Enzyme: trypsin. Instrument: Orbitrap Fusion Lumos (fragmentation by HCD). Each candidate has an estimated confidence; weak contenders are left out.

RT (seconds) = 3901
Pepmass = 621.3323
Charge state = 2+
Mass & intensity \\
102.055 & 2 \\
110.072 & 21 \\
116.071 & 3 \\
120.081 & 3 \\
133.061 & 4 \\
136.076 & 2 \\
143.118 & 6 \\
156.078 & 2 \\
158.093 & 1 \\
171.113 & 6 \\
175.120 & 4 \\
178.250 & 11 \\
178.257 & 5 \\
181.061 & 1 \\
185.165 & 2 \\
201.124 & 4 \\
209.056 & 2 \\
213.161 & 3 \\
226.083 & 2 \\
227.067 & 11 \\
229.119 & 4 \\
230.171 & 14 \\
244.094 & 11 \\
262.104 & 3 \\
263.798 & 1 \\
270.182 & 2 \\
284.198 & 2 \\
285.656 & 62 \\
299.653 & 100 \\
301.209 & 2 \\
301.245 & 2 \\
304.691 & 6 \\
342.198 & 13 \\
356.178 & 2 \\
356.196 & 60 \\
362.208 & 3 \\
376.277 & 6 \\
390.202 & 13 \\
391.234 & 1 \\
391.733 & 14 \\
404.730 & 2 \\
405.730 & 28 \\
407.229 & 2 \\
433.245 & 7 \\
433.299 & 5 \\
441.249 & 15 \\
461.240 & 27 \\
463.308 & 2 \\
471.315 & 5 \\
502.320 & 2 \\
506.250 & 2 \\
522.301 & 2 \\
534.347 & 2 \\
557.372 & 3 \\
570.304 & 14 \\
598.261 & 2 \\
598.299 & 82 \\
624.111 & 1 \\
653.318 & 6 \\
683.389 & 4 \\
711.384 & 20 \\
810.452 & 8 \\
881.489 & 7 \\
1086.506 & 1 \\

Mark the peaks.
102.055 immonium E, 110.072 immonium H, 133.061 y1, 143.118 VA-CO internal, 171.113 VA internal, 185.165 LV-CO internal, 201.124 VE-CO internal, 213.161 LV internal, 229.119 VE internal, 230.171 tag ion, 244.094 y2-H2O, 262.104 y2, 270.182 VAV internal, 284.198 LVA internal, 356.196 b4^2, 362.208 a1, 390.202 b1, 405.730 b5^2, 433.245 a2, 441.249 b6^2, 461.240 b2, 570.304 a3, 598.299 b3, 683.389 a4, 711.384 b4, 810.452 b5, 881.489 b6

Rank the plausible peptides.
1) (+229.16)-C(+57.02)AHLVAVEN | very strong

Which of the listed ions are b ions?
b1, b2, b3, b4, b5 and b6.